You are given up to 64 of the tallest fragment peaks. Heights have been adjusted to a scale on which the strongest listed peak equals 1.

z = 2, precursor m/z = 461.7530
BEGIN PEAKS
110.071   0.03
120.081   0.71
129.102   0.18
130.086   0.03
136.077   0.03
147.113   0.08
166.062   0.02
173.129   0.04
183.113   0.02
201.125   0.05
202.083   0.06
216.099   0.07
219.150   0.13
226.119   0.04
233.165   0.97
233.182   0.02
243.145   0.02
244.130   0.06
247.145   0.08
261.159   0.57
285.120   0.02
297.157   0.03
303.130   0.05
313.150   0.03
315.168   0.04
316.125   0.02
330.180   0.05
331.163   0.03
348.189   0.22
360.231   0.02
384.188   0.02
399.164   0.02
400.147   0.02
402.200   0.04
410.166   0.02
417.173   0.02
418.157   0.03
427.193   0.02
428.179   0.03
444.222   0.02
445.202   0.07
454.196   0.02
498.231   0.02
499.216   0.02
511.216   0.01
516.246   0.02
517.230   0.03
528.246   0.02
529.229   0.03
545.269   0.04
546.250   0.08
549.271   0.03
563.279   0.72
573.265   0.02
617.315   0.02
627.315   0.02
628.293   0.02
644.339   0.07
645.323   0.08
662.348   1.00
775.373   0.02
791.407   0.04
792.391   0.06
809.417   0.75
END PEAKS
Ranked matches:
1) IFVTNSNK - 99%
Mods: none
Molecular formula: C41H67N11O13
Observed mass: 921.491 Da
Ion assignments: 147.113 y1 | 348.189 y3 | 563.279 y5 | 809.417 y7 | 261.159 b2 | 360.231 b3 | 662.348 b6 | 129.102 y1-18 | 130.086 y1-17 | 244.130 y2-17 | 330.180 y3-18 | 331.163 y3-17 | 444.222 y4-18 | 445.202 y4-17 | 545.269 y5-18 | 546.250 y5-17 | 791.407 y7-18 | 792.391 y7-17 | 243.145 b2-18 | 644.339 b6-18 | 645.323 b6-17 | 233.165 a2 | 173.129 int VT-28 | 183.113 int VT-18 | 201.125 int VT | 202.083 int NS | 216.099 int TN | 219.150 int FV-28 | 247.145 int FV | 285.120 int TNS-18 | 297.157 int VTN-18 | 303.130 int TNS | 315.168 int VTN | 316.125 int NSN | 402.200 int VTNS | 417.173 int TNSN | 120.081 imm(F)

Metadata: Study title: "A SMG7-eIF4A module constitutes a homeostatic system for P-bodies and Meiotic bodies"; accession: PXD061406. The sample was obtained from Arabidopsis thaliana. Digestion: trypsin. Fragmentation: HCD; instrument: LTQ Orbitrap Elite.